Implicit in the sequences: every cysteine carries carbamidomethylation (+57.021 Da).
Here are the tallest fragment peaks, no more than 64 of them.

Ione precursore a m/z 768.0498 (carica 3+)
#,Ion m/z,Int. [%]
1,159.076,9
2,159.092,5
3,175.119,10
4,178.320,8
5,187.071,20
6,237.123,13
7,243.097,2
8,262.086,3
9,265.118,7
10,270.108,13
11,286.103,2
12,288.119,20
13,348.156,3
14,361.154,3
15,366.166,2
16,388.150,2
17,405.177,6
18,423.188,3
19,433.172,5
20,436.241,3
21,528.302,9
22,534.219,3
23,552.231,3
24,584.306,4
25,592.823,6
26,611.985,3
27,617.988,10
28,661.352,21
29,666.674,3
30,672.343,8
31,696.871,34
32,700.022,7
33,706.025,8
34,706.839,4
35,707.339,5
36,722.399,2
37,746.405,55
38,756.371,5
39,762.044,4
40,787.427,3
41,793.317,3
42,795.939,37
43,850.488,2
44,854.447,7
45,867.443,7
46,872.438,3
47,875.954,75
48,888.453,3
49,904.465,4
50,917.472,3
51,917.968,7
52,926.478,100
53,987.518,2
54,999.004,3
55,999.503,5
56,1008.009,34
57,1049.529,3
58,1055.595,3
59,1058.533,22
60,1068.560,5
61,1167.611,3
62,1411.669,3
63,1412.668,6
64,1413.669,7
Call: GETYTCVVAHEALPNRVTER [99%]
Modifications: only the fixed ones
Protein: Immunoglobulin heavy constant mu (IGHM, P01871)
Organism: Homo sapiens
Precursor neutral mass: 2301.128 Da
Order not shown by the fragments: G1-E2, A12-L13, P14-E19
Peak identities: 159.076 (a2) | 175.119 (y1) | 187.071 (b2) | 237.123 (internal TY-CO) | 262.086 (internal TC) | 265.118 (internal TY) | 270.108 (b3-H2O) | 288.119 (b3) | 348.156 (internal TYT-H2O) | 361.154 (internal TCV) | 366.166 (internal TYT) | 433.172 (b4-H2O) | 436.241 (y7^2+) | 528.302 (y9^2+) | 534.219 (b5-H2O) | 552.231 (b5) | 584.306 (y10-NH3^2+) | 592.823 (y10^2+) | 661.352 (y11^2+) | 672.343 (y17^3+) | 696.871 (y12^2+) | 706.025 (y18^3+) | 746.405 (y13^2+) | 762.044 (p-H2O^3+) | 787.427 (y14-NH3^2+) | 793.317 (b7-H2O) | 795.939 (y14^2+) | 854.447 (y7-NH3) | 867.443 (y15-NH3^2+) | 875.954 (y15^2+) | 917.472 (y16-H2O^2+) | 917.968 (y16-NH3^2+) | 926.478 (y16^2+) | 999.004 (y17-H2O^2+) | 999.503 (y17-NH3^2+) | 1008.009 (y17^2+) | 1049.529 (y18-H2O^2+) | 1055.595 (y9) | 1058.533 (y18^2+) | 1167.611 (y10-NH3)

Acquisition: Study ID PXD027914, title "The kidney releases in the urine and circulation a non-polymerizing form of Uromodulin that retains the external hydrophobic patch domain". The sample material stems from Homo sapiens. Sample details: method: Orbitrap Fusion Lumos, trypsin digest, EThcD. Proteins were digested with trypsin. Dissociation method: HCD.